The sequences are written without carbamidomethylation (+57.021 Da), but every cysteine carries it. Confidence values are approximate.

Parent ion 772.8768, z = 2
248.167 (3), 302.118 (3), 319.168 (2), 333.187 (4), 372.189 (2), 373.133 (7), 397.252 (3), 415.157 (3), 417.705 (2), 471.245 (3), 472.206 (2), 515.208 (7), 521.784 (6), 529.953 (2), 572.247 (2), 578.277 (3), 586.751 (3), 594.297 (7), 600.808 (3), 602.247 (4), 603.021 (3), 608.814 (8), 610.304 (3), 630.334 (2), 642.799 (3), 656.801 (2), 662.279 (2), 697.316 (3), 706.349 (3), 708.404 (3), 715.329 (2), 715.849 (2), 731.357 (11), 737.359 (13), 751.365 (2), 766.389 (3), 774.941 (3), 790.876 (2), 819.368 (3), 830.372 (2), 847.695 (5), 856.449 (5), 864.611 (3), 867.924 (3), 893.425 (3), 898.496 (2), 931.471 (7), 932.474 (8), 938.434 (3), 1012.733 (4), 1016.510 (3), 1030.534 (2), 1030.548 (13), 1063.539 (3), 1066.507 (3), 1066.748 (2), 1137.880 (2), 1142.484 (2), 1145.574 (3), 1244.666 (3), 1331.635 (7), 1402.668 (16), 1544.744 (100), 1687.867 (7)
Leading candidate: AAADADVSLHNFSAR (confident)
Mods: none
Elemental formula: C65H101N21O23
Calculated mass: 1543.7379 Da
Precursor mass error: +0.7 ppm
Explained intensity: 57%
Backbone bonds with an ion: 10 of 14
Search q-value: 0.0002
Protein: Proteasome assembly chaperone 4 (Psmg4, P0C7N9)
Species: Mus musculus
Precursor neutral mass: 1543.739 Da
Stretches of unproven order: S8-L9, N11-F12, S13-R15
Fragment matches: 333.187 is y3, 373.133 is int(ADAD), 515.208 is b6, 594.297 is y5, 608.814 is y11²⁺, 731.357 is y6, 737.359 is y14²⁺, 931.471 is y8, 1030.548 is y9, 1145.574 is y10, 1331.635 is y12, 1402.668 is y13, 1544.744 is p

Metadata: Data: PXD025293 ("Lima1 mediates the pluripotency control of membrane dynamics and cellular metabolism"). The biological source of the sample is Mus musculus. Sample conditions: treatment: proximity-dependent biotinylation of Lima1 interactors; extract: anti-biotin antibody enrichment of biotinylated peptides. Protease used: trypsin. The spectra were recorded on timsTOF Pro. The software merged each recognised isotope cluster into one peak at charge 1.